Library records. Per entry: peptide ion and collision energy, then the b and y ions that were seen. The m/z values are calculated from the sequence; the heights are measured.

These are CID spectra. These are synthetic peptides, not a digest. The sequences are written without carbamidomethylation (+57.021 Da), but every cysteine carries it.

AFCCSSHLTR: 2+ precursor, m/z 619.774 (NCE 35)
219.113:5 (b2)
276.167:12 (y2)
350.690:4 (y6++)
379.143:12 (b3)
389.251:15 (y3)
430.706:3 (y7++)
510.721:100 (y8++)
526.310:18 (y4)
532.718:1 (b9++)
539.174:3 (b4)
584.255:36 (y9++)
613.342:13 (y5)
700.374:35 (y6)
850.297:9 (b7)
860.404:44 (y7)
963.381:17 (b8)
1020.435:30 (y8)
1064.429:9 (b9)

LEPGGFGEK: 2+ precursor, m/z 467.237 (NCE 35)
243.134:65 (b2)
346.174:100 (y7++)
410.695:1 (y8++)
594.288:2 (y6)
691.341:86 (y7)

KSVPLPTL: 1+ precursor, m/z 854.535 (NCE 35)
315.203:1 (b3)
330.202:76 (y3)
443.286:4 (y4)
525.340:38 (b5)
540.339:100 (y5)
622.392:2 (b6)
639.408:14 (y6)
723.440:12 (b7)
726.440:3 (y7)

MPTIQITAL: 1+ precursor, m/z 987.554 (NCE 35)
330.148:2 (b3)
417.271:1 (y4)
443.232:5 (b4)
545.329:15 (y5)
571.291:31 (b5)
658.413:9 (y6)
684.375:73 (b6)
785.423:37 (b7)
856.514:100 (y8)

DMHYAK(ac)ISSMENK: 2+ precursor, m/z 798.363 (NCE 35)
261.156:4 (y2)
348.155:1 (y6++)
384.134:36 (b3)
390.198:5 (y3)
394.673:23 (b6++)
404.697:3 (y7++)
451.215:1 (b7++)
494.731:2 (b8++)
521.239:8 (y4)
538.247:1 (b9++)
547.197:24 (b4)
603.768:3 (b10++)
606.800:2 (y10++)
608.271:20 (y5)
618.234:20 (b5)
668.289:9 (b11++)
675.330:100 (y11++)
695.303:66 (y6)
725.310:14 (b12++)
740.850:65 (y12++)
788.340:86 (b6)
808.387:28 (y7)
901.424:50 (b7)
978.492:39 (y8)
988.456:19 (b8)
1049.530:67 (y9)
1075.488:3 (b9)
1206.528:5 (b10)
1212.593:67 (y10)
1335.571:25 (b11)
1349.652:3 (y11)
1449.614:15 (b12)

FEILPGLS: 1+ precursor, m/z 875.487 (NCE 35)
277.118:3 (b2)
373.208:100 (y4)
390.202:6 (b3)
486.292:13 (y5)
503.286:8 (b4)
599.376:3 (y6)
600.339:2 (b5)
657.361:6 (b6)
770.445:96 (b7)

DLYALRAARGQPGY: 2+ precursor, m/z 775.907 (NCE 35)
336.155:9 (y3)
392.182:2 (b3)
463.219:2 (b4)
488.260:1 (y9++)
515.793:4 (b9++)
544.304:2 (b10++)
580.320:2 (y11++)
608.333:8 (b11++)
656.860:5 (b12++)
661.852:4 (y12++)
677.337:4 (y6)
685.370:5 (b13++)
718.394:100 (y13++)
732.404:4 (b6)
748.374:4 (y7)
819.411:8 (y8)
874.478:2 (b8)
1030.579:2 (b9)

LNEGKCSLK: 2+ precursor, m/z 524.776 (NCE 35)
228.134:33 (b2)
260.197:4 (y2)
347.229:17 (y3)
351.666:1 (b6++)
357.177:14 (b3)
395.182:2 (b7++)
411.213:20 (y7++)
414.198:6 (b4)
451.724:10 (b8++)
468.234:100 (y8++)
507.260:98 (y4)
542.293:6 (b5)
635.354:9 (y5)
692.376:95 (y6)
702.324:7 (b6)
789.356:9 (b7)
821.419:99 (y7)
902.440:39 (b8)
935.461:7 (y8)

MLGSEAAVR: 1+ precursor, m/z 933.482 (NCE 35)
274.187:5 (y2)
302.153:2 (b3)
345.224:8 (y3)
389.185:2 (b4)
416.262:100 (y4)
518.228:2 (b5)
545.304:9 (y5)
589.265:11 (b6)
632.336:11 (y6)
660.302:27 (b7)
689.358:47 (y7)
759.371:22 (b8)
802.442:16 (y8)